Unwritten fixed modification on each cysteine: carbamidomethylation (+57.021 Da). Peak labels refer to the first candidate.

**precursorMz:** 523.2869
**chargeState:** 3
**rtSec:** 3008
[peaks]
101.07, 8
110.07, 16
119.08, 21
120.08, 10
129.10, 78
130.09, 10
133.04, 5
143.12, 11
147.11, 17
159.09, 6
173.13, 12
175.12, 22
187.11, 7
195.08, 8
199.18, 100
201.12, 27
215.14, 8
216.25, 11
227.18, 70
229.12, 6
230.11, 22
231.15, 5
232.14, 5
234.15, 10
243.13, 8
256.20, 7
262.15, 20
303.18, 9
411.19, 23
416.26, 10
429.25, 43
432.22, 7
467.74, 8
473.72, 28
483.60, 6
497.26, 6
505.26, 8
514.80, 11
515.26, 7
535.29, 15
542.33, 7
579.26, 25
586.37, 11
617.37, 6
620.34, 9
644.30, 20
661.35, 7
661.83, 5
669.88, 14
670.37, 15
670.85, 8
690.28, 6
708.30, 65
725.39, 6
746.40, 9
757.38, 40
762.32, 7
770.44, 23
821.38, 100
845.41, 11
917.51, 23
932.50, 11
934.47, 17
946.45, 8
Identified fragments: 147.11 = y1 +K; 234.15 = y2 +S; 932.50 = y8; 535.29 = y9++ +H; 620.34 = y11++ +AV; 669.88 = y12++ +V; 230.11 = b2 +TQ; 129.10 = y1-H2O; 130.09 = y1-NH3; 725.39 = y13-NH3++; 101.07 = imm. Q; 110.07 = imm. H
Proposed peptides:
1. TQVAVHSEQIQISK (confidence 0.85)
2. something unlisted (confidence 0.15)
Mods: none; Theoretical neutral mass: 1566.8366 Da; Mass error: +1.5 ppm; Explained intensity: 18%; Cleavages seen: 6 of 13; Organism: Mus musculus; Observed mass: 1566.839 Da; Residues whose order the peaks leave open: T1-Q2, A4-V5, S7-I12

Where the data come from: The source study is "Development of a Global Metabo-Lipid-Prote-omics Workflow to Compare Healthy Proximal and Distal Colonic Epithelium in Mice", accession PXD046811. Organism(s): Mus musculus. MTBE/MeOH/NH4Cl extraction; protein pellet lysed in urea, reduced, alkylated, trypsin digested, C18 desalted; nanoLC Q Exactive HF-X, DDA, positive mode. Experimental condition: genotype: wild type; health: healthy. The peptides result from digestion with trypsin. For these measurements the instrument was Q Exactive HF-X and fragmentation was done by HCD.